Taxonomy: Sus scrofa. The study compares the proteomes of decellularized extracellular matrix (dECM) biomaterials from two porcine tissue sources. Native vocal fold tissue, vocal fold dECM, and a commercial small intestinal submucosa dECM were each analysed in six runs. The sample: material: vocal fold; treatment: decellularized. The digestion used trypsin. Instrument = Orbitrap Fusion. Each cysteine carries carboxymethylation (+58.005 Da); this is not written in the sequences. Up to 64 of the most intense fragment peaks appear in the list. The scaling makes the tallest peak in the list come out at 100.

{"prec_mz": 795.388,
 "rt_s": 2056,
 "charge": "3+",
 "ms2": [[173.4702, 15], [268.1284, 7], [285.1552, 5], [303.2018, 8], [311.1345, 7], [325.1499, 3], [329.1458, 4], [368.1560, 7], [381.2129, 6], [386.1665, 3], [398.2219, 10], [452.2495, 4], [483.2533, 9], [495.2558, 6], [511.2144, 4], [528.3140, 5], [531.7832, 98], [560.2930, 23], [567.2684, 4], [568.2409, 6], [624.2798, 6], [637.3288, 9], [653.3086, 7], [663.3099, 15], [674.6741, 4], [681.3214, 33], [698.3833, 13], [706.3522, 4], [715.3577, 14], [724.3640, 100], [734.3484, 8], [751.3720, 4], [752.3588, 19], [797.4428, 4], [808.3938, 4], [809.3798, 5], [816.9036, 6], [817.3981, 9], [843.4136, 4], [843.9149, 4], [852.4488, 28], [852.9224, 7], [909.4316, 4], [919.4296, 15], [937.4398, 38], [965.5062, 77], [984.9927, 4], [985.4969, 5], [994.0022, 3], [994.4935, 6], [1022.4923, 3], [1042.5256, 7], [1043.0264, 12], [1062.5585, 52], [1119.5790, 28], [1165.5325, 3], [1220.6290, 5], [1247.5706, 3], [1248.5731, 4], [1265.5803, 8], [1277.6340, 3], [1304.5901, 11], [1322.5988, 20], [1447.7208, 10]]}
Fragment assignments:
303.2018: y3+
528.3140: y5+
698.3833: y7+
398.2219: y8++
965.5062: y10+
483.2533: y10++
1062.5585: y11+
531.7832: y11++
1119.5790: y12+
560.2930: y12++
1220.6290: y13+
1447.7208: y16+
724.3640: y16++
816.9036: y18++
994.0022: y22++
1042.5256: y23++
511.2144: b6+
568.2409: b7+
681.3214: b8+
752.3588: b9+
809.3798: b10+
937.4398: b11+
1265.5803: b15+
1322.5988: b16+
715.3577: y16-H2O++
808.3938: y18-NH3++
843.4136: y19-H2O++
843.9149: y19-NH3++
984.9927: y22-H2O++
663.3099: b8-H2O+
734.3484: b9-H2O+
919.4296: b11-H2O+
1247.5706: b15-H2O+
1304.5901: b16-H2O+
268.1284: int(GPP[+15.9949])
285.1552: int(QGV)
325.1499: int(GGPP[+15.9949])
329.1458: int(P[+15.9949]GGT)
381.2129: int(PP[+15.9949]GI)
386.1665: int(P[+15.9949]GGTG)
452.2495: int(PP[+15.9949]GIA)
817.3981: y18++ M+1
985.4969: y22-H2O++ M+1
1043.0264: y23++ M+1
1248.5731: b15-H2O+ M+1
Candidate: GEGGPP[+15.9949]GIAGQP[+15.9949]GGTGPP[+15.9949]GPP[+15.9949]GPQGVK
Estimated confidence: leaning, 70%
Close rivals: none
Neutral mass: 2383.142 Da